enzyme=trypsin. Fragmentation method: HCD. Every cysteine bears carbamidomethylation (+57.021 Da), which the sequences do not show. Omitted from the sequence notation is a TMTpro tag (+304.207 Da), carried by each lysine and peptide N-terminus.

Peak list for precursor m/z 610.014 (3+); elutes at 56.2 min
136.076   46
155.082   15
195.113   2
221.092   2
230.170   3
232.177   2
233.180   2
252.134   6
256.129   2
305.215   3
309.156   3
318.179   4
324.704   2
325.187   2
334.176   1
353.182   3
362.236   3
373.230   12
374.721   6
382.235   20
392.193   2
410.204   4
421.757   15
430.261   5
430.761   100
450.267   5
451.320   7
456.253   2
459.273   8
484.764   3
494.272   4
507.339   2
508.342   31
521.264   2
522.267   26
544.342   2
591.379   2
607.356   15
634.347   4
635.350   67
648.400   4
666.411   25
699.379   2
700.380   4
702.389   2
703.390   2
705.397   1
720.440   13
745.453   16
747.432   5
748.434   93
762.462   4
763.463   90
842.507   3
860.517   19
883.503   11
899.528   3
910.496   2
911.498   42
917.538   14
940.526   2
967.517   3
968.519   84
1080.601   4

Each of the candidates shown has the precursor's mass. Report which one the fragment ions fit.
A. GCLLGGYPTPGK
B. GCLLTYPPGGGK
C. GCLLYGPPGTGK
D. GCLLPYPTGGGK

Pick C, GCLLYGPPGTGK. How many b and y ions match? 7 for A, 7 for B, 16 for C and 7 for D.

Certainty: 99%
Peak labels: 451.320 -> y1 +K; 508.342 -> y2 +G; 666.411 -> y4 +GT; 763.463 -> y5 +P; 382.235 -> y5²⁺; 860.517 -> y6 +P; 430.761 -> y6²⁺; 917.538 -> y7 +G; 459.273 -> y7²⁺; 1080.601 -> y8 +Y; 362.236 -> b1 +G; 522.267 -> b2 +C; 635.350 -> b3 +L; 748.434 -> b4 +L; 911.498 -> b5 +Y; 968.519 -> b6 +G; 591.379 -> y3-H2O; 648.400 -> y4-H2O; 324.704 -> y4-H2O²⁺; 745.453 -> y5-H2O; 373.230 -> y5-H2O²⁺; 842.507 -> y6-H2O; 421.757 -> y6-H2O²⁺; 899.528 -> y7-H2O; 450.267 -> y7-H2O²⁺; 494.272 -> a2; 607.356 -> a3; 720.440 -> a4; 883.503 -> a5; 940.526 -> a6; 155.082 -> internal GP; 195.113 -> internal PP; 221.092 -> internal YG; 252.134 -> internal GPP; 256.129 -> internal PGT; 309.156 -> internal GPPG; 334.176 -> internal LYG; 353.182 -> internal PPGT; 410.204 -> internal PPGTG; 136.076 -> imm(Y); 305.215 -> whole tag